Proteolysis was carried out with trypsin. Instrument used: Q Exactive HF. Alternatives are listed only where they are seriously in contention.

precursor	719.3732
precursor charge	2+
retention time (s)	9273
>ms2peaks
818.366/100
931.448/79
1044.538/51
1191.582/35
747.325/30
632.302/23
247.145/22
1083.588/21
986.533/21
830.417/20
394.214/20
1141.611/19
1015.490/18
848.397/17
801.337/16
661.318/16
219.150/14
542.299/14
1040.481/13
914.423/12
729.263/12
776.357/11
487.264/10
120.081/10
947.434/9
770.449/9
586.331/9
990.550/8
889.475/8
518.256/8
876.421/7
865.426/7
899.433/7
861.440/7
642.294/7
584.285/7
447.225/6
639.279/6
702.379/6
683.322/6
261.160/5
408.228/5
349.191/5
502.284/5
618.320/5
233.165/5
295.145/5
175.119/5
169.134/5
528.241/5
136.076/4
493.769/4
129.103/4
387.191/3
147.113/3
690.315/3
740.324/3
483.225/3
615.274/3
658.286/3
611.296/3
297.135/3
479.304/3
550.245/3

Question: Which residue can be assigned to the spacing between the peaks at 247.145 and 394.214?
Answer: The gap equals 147.069 and corresponds to phenylalanine (F), which has a residue mass of 147.068.

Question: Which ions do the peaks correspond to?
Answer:
120.081,immonium F
129.103,y1-H2O
147.113,y1
219.150,a2
233.165,internal-FL-CO
247.145,b2
261.160,internal-FL
295.145,internal-FF
387.191,y3-NH3
394.214,b3
408.228,internal-FFL
518.256,y4
615.274,y5-NH3
632.302,y5
661.318,y11-NH3 2+
747.325,y6
801.337,y7-NH3
818.366,y7
914.423,y8-NH3
931.448,y8
1044.538,y9

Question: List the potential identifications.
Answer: VFFLIADNNQEK (99%)

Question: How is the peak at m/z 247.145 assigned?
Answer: The peak at m/z 247.145 is the ion b2, which here means the first 2 residues (VF), charge 1+.